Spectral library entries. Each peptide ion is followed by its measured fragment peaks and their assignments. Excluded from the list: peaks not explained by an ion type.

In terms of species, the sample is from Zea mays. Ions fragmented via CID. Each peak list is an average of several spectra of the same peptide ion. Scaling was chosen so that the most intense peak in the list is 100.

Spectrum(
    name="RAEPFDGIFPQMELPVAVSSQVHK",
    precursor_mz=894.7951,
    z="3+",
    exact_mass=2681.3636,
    peak_list=[(357.184,5,"b3"),(486.195,31,"int(PQME)"),(526.291,41,"y10²⁺"),(582.831,10,"y11²⁺"),(598.320,7,"y5"),(629.804,14,"b11²⁺"),(685.354,18,"y6"),(695.328,16,"b12²⁺"),(716.325,14,"b6"),(759.845,42,"b13²⁺"),(773.345,14,"b7"),(784.421,21,"y7"),(816.388,19,"b14²⁺"),(825.427,29,"y15²⁺"),(855.458,23,"y8"),(886.429,49,"b8"),(898.960,7,"y16²⁺"),(899.460,10,"y16²⁺+i"),(954.524,13,"y9"),(1005.496,6,"a9"),(1033.496,74,"b9"),(1051.574,100,"y10"),(1164.658,9,"y11"),(1258.605,5,"b11"),(1293.698,6,"y12")]
)
Assignment confidence: high, 99%

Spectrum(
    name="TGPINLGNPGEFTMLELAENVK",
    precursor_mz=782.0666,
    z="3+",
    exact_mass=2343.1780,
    peak_list=[(284.118,11,"int(PGE)"),(341.211,9,"a4"),(360.217,11,"y3"),(369.206,9,"b4"),(374.168,5,"int(MLE)"),(431.184,6,"int(PGEF)"),(466.221,10,"b5-NH3"),(471.248,6,"y4-H2O"),(483.248,11,"b5"),(489.258,31,"y4"),(532.231,9,"int(PGEFT)"),(560.295,56,"y5"),(578.320,5,"b6-H2O"),(579.305,16,"b6-NH3"),(596.331,21,"b6"),(636.323,9,"b7-NH3"),(653.350,8,"b7"),(673.377,65,"y6"),(732.356,5,"y13-NH3²⁺"),(739.398,5,"a8"),(749.383,11,"b8-H2O"),(750.367,38,"b8-NH3"),(767.393,57,"b8"),(780.380,7,"y14-H2O²⁺"),(784.408,10,"y7-H2O"),(789.384,19,"y14²⁺"),(802.418,100,"y7"),(904.440,7,"b10-NH3"),(915.501,79,"y8"),(921.466,13,"b10"),(1033.483,8,"b11-NH3"),(1046.541,39,"y9"),(1050.507,42,"b11"),(1147.585,25,"y10"),(1197.574,11,"b12"),(1280.611,10,"b13-H2O"),(1294.658,9,"y11"),(1298.622,11,"b13"),(1429.660,6,"b14")]
)
Assignment confidence: high, 99%

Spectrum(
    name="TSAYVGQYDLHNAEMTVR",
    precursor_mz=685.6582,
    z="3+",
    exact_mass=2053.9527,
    peak_list=[(260.116,14,"b3"),(395.187,20,"a4"),(423.177,13,"b4"),(522.249,13,"b5"),(535.762,5,"y9²⁺"),(674.814,25,"y11²⁺"),(706.348,11,"y6"),(730.332,15,"y12-NH3²⁺"),(738.837,22,"y12²⁺"),(758.832,8,"y13-NH3²⁺"),(759.338,9,"y13-NH3²⁺+i"),(767.348,100,"y13²⁺"),(808.374,8,"y14-NH3²⁺"),(816.881,89,"y14²⁺"),(820.388,35,"y7"),(898.411,53,"y15²⁺"),(933.933,33,"y16²⁺"),(934.419,17,"y16²⁺+i"),(957.449,14,"y8"),(958.437,10,"y8+i"),(968.429,5,"y17-H2O²⁺")]
)
Assignment confidence: high, 99%